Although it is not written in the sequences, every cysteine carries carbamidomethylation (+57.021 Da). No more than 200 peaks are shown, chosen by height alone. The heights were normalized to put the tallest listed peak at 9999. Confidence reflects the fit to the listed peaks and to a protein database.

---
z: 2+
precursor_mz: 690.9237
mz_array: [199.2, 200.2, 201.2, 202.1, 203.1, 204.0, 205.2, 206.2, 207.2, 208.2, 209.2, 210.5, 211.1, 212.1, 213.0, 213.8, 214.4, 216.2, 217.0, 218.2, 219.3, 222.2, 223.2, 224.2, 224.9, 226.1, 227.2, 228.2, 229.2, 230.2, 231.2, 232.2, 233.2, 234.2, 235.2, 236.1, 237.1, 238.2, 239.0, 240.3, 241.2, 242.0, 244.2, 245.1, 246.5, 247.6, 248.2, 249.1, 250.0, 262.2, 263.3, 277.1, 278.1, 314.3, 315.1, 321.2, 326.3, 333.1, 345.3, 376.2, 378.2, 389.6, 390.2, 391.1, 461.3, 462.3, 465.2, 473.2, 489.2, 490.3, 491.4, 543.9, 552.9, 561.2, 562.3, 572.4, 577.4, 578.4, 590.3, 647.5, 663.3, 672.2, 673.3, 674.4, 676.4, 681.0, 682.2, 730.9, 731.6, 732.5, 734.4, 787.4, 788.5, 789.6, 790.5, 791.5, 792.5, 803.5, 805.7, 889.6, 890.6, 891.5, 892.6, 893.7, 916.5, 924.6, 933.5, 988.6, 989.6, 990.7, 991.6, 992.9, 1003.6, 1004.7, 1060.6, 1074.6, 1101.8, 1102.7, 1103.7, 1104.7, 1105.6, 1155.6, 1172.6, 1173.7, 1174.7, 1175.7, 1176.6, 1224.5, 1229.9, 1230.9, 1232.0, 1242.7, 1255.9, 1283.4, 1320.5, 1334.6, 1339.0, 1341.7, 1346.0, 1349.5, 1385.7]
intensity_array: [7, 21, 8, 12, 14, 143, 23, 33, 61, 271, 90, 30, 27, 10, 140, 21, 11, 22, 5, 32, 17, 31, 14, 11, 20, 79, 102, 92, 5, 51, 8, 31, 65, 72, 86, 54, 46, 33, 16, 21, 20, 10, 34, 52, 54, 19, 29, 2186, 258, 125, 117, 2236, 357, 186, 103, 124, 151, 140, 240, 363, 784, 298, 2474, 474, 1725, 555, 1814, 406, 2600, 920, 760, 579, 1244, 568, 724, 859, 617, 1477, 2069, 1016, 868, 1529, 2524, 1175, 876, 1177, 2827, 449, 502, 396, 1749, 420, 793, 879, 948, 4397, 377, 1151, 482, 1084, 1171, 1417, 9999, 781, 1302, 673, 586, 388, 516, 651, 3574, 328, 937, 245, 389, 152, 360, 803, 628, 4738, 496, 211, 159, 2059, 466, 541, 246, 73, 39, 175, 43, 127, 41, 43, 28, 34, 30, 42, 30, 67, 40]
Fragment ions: 208.2 y2, 378.2 y4, 465.2 y5, 578.4 y6, 734.4 y8, 791.5 y9, 892.6 y10, 991.6 y11, 1104.7 y12, 552.9 y12++, 277.1 b2, 390.2 b3, 489.2 b4, 590.3 b5, 647.5 b6, 803.5 b8, 916.5 b9, 1003.6 b10, 1060.6 b11, 1173.7 b12, 572.4 b5-H2O, 1155.6 b12-H2O, 249.1 a2, 461.3 a4, 562.3 a5, 676.4 a7, 682.2 prec-H2O++, 391.1 b3 iso1, 490.3 b4 iso1, 792.5 y9 iso1, 893.7 y10 iso1, 1004.7 b10 iso1, 1105.6 y12 iso1, 1174.7 b12 iso1
Peptide matches:
1. YILVTGGVISGIGK[Label:2H(4)]: 0.99
Mods: a SILAC label on K14
Molecular formula: C64H105[2H]4N15O18
Explained intensity: 66%
Residues the ladder does not order: Y1-I2, G7-V8, G13-K14

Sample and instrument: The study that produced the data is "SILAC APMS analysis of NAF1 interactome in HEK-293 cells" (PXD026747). The analysed material came from Homo sapiens. The sample: strain: Flp-In T-REx 293; material: cells; time: 3 h induction. Peptides were produced with trypsin as the protease. Tandem mass spectra were obtained on LTQ Orbitrap Elite. The fragment scans are low resolution (about ±0.5 m/z).